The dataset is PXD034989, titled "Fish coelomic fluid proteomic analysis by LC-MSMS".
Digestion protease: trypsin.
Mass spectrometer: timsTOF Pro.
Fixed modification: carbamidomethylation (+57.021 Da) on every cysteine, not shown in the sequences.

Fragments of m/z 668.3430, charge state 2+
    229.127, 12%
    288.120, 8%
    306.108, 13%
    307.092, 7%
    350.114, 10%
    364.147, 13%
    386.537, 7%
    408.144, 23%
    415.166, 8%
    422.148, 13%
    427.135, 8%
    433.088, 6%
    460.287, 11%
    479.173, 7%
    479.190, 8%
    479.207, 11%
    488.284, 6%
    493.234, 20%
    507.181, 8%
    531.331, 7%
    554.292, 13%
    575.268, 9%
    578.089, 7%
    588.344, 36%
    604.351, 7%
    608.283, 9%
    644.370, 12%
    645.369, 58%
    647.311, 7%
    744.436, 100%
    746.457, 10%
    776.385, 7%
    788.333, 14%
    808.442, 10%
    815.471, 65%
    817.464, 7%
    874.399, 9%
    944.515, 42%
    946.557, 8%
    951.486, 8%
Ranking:
1. LDYEAVGGATLAR, 0.90
Mods: none
Chemical formula: C58H94N16O20
Monoisotopic mass: 1334.6830 Da
Error: -8.7 ppm
Share of listed intensity explained: 56%
Backbone bonds with an ion: 8 of 12
Protein match: Hemoglobin beta embryonic-1.1 (LOC116059737, A0A8C9X012)
Position in protein: 19-31
Identified fragments:
m/z 460.287: y4
m/z 531.331: y5 +A
m/z 588.344: y6 +G
m/z 645.369: y7 +G
m/z 744.436: y8 +V
m/z 815.471: y9 +A
m/z 944.515: y10 +E
m/z 554.292: y11++ +Y
m/z 229.127: y2-NH3
m/z 364.147: int YEA